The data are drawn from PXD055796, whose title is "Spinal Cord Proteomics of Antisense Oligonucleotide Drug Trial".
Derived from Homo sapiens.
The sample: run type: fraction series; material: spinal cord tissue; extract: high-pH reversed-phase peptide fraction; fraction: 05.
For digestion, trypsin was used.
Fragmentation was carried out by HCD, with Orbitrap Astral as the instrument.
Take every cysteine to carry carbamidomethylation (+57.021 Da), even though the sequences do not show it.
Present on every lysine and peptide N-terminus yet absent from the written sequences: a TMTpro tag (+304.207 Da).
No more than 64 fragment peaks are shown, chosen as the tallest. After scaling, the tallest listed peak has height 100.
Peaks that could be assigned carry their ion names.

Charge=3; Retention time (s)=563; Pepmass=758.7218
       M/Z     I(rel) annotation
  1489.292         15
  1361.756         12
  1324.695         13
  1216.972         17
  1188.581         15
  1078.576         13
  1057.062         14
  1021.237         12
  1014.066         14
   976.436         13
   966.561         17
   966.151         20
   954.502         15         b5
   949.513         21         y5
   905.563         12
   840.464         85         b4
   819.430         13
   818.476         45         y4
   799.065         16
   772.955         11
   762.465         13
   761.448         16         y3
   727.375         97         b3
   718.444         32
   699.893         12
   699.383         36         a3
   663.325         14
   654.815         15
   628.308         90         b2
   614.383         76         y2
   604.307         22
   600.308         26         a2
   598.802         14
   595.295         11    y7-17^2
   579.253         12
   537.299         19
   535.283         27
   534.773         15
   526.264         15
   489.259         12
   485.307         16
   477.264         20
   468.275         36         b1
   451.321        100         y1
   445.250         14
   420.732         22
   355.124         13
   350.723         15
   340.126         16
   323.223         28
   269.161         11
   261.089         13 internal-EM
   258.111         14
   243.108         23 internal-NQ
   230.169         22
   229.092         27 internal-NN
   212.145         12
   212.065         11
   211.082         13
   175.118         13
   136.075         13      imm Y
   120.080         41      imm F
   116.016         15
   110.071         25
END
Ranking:
1. YCVINNQEMGFYK (0.99)
PTMs: only the fixed ones
Formula: C90[13C]14H158N20[15N]4O28S2
Bonds covered: 10 of 12
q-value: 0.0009
Protein: Spectrin beta chain, non-erythrocytic 1 (SPTBN1, Q01082)
Precursor neutral mass: 2273.144 Da
Specificity: one end was not made by the enzyme
Order not fixed by the main ion series: N6-E8